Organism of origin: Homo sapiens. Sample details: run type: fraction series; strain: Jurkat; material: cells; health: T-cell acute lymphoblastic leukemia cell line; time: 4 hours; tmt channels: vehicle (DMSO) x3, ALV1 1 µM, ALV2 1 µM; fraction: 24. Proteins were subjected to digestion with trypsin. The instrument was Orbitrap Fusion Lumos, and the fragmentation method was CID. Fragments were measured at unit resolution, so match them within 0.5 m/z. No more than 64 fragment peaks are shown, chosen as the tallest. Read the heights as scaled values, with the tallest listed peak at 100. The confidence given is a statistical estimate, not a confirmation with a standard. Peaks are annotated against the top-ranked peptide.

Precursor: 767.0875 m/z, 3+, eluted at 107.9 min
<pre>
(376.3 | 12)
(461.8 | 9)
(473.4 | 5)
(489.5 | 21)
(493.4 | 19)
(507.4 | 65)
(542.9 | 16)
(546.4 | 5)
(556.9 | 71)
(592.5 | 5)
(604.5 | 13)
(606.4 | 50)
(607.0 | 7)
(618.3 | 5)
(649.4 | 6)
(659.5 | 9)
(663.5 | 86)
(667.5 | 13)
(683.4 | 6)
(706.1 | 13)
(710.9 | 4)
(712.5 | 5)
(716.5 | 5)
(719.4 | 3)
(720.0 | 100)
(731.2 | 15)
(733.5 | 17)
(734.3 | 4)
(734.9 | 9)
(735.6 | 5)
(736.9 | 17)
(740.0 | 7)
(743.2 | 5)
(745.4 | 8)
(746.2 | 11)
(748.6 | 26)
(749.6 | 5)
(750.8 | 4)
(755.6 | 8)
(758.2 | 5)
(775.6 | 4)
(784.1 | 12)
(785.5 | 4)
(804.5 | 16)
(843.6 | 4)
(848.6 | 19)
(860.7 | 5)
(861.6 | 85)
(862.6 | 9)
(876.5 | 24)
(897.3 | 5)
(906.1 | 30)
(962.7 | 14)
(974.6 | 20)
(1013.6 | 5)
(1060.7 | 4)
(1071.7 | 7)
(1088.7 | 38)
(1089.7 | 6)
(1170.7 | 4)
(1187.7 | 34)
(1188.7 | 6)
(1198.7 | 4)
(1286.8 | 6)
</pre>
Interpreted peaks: y(1) at 376.3, y(2) at 489.5, y(3) at 604.5, y(4) at 733.5, y(5) at 804.5, y(6) at 861.6, y(7) at 974.6, y(8) at 1088.7, y(9) at 1187.7, y(10) at 1286.8, y(11)++ at 712.5, b(4) at 546.4, b(5) at 659.5, b(7) at 876.5, b(8) at 1013.6, b(8)++ at 507.4, b(9)++ at 556.9, b(10)++ at 606.4, b(11)++ at 663.5, b(12)++ at 720.0, b(13)++ at 748.6, b(14)++ at 784.1, b(15)++ at 848.6, b(16)++ at 906.1, b(17)++ at 962.7, y(6)-H2O at 843.6, y(8)-NH3 at 1071.7, y(9)-NH3 at 1170.7, y(4) isotope at 734.3, y(6) isotope at 862.6, y(8) isotope at 1089.7, y(9) isotope at 1188.7
Assignment: (+229.16)-SASAIGC(+57.02)HVVNIGAEDLK(+229.16)
Assignment confidence: firm, 99%
Modifications: a TMT 6/10/11-plex tag on the N-terminus, carbamidomethylation on C7 and a TMT 6/10/11-plex tag on K18 | Explained intensity: 77% | Cleavages seen: 13 of 17 | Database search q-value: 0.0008 | Protein match: Plastin-2 (LCP1, P13796) | Residues: 200-217 | Observed mass: 2298.241 Da | Order not fixed by the main ion series: S1-A4, G6-C7